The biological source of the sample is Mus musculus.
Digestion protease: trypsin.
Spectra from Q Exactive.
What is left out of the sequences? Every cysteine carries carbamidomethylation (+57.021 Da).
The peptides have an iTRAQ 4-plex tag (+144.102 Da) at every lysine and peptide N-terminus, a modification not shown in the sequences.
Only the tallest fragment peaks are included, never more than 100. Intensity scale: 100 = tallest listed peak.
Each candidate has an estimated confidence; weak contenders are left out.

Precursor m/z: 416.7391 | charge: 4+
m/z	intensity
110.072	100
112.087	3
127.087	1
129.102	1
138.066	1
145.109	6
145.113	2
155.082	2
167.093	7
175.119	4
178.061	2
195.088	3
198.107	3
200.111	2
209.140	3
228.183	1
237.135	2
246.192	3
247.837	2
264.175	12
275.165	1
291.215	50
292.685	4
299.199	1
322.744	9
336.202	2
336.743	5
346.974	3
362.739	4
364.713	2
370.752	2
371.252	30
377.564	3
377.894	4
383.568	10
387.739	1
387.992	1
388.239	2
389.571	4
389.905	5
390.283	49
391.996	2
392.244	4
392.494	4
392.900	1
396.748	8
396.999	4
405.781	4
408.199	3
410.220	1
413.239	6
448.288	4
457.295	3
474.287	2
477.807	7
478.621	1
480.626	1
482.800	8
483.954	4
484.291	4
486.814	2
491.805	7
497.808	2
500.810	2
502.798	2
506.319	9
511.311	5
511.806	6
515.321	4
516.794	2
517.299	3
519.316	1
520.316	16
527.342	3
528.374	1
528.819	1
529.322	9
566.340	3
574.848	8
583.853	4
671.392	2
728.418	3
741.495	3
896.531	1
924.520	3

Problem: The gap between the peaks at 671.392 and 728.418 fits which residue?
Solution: The gap is 57.026, which matches glycine (G), residue mass 57.021.

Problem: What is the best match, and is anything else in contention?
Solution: {"RVKS[Phospho]PGSGHVK": "99%"}

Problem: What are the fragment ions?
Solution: 110.072 (Imm-H), 112.087 (Imm-R-NH3), 127.087 (internal PG-CO), 145.109 (cleaved tag), 155.082 (internal PG), 167.093 (internal GH-CO), 195.088 (internal GH), 209.140 (internal HV-CO), 237.135 (internal HV), 264.175 (y3^2+), 291.215 (y1), 292.685 (y4^2+), 336.202 (y5^2+), 336.743 (b3^2+), 364.713 (y6^2+), 371.252 (b4-H3PO4^2+), 390.283 (y2), 392.244 (precursor-H3PO4^4+), 392.494 (precursor-H3PO4^4+ isotope), 413.239 (y7^2+), 448.288 (b6-H3PO4^2+), 491.805 (b7-H3PO4^2+), 520.316 (b8-H3PO4^2+), 527.342 (y3), 583.853 (y9-H3PO4^2+), 671.392 (y5), 728.418 (y6), 741.495 (b4-H3PO4)